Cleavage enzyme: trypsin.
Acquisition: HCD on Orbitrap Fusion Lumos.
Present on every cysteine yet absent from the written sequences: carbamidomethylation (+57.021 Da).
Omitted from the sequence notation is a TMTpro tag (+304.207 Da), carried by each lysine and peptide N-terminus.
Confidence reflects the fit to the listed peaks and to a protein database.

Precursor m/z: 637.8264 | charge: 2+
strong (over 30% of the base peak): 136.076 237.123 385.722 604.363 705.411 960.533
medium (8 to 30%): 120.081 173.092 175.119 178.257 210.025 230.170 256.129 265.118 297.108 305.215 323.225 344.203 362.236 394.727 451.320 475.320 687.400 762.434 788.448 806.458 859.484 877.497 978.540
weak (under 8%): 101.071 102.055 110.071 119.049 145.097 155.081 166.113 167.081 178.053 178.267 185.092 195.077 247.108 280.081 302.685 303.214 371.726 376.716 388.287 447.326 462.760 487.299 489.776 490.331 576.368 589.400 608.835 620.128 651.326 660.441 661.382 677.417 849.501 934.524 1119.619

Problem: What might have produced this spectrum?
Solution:
1. GLETTATYD, 99%

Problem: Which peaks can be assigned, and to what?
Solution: imm E (102.055) | imm Y (136.076) | int(TA-CO) (145.097) | int(TA-H2O) (155.081) | int(TA) (173.092) | int(TY-CO) (237.123) | int(TY-H2O) (247.108) | int(TY) (265.118) | y2 (297.108) | whole tag (305.215) | b1 (362.236) | a2 (447.326) | b2 (475.320) | a3 (576.368) | b3 (604.363) | a4 (677.417) | b4-H2O (687.400) | b4 (705.411) | b5-H2O (788.448) | b5 (806.458) | a6 (849.501) | b6-H2O (859.484) | b6 (877.497) | b7-H2O (960.533) | b7 (978.540)

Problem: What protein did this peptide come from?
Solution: Peroxisomal acyl-coenzyme A oxidase 1 (Acox1, Q9R0H0), residues 149 to 157 (other genes whose proteins hold it: 2).